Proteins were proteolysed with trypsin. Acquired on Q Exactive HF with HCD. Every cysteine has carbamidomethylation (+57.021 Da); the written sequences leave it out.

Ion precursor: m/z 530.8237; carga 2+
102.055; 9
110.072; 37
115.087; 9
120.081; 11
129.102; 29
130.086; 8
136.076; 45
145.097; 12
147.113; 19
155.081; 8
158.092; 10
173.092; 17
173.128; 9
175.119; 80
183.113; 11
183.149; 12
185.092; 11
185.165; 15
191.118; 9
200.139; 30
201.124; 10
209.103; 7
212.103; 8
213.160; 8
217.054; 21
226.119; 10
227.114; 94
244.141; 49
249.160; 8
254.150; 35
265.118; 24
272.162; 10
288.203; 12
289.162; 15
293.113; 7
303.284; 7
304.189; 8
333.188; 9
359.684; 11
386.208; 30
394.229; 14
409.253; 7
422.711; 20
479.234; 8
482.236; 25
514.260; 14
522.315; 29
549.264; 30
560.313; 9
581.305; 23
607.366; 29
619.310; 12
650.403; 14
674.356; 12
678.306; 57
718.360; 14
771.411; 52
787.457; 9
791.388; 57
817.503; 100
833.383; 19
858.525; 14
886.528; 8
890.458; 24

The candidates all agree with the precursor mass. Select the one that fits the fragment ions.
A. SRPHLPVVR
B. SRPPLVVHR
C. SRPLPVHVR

C fits best. Counting the matched b and y ions gives 7 for A, 6 for B and 10 for C.

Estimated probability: 99%
Ions assigned:
- 110.072: immonium H
- 158.092: y1-NH3
- 175.119: y1
- 227.114: b2-NH3
- 244.141: b2
- 304.189: y5++
- 394.229: b7++
- 409.253: y7++
- 522.315: precursor-NH3++
- 607.366: y5
- 650.403: b6
- 787.457: b7
- 817.503: y7
- 858.525: a8
- 886.528: b8